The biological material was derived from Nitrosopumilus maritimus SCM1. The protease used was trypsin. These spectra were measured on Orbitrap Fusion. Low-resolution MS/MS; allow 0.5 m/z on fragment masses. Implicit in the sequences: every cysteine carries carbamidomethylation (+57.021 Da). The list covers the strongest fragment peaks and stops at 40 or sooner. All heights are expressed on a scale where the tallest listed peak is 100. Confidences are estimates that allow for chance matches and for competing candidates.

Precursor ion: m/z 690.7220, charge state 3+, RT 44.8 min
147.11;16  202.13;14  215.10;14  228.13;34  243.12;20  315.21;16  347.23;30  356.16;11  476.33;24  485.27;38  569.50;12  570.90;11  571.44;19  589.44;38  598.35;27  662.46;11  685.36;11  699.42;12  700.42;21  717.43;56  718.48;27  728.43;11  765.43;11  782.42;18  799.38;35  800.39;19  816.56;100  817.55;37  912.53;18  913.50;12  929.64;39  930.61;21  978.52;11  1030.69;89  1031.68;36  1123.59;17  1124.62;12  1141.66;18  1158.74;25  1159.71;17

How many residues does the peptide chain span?
Number of residues: 18.

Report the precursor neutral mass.
The expression (m/z − 1.00728) × 3 evaluates to 2069.144 Da.

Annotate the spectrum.
m/z 147.11: y1 +K
m/z 347.23: y3 +SL
m/z 476.33: y4 +E
m/z 589.44: y5 +I
m/z 717.43: y6 +Q
m/z 816.56: y7 +V
m/z 929.64: y8 +L
m/z 1030.69: y9 +T
m/z 1158.74: y10 +Q
m/z 228.13: b2 +LN
m/z 356.16: b3 +Q
m/z 485.27: b4 +E
m/z 598.35: b5 +I
m/z 685.36: b6 +S
m/z 799.38: b7 +N
m/z 912.53: b8 +L
m/z 1141.66: b10 +QT
m/z 699.42: y6-H2O
m/z 700.42: y6-NH3
m/z 570.90: y10-H2O^2
m/z 782.42: b7-NH3
m/z 1123.59: b10-H2O
m/z 571.44: b10^2 or y5-H2O
m/z 718.48: y6 13C
m/z 800.39: b7 13C
m/z 817.55: y7 13C
m/z 913.50: b8 13C
m/z 930.61: y8 13C
m/z 1031.68: y9 13C
m/z 1124.62: b10-H2O 13C
m/z 1159.71: y10 13C

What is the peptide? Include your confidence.
LNQEISNLQTLVQIESLK [almost certain]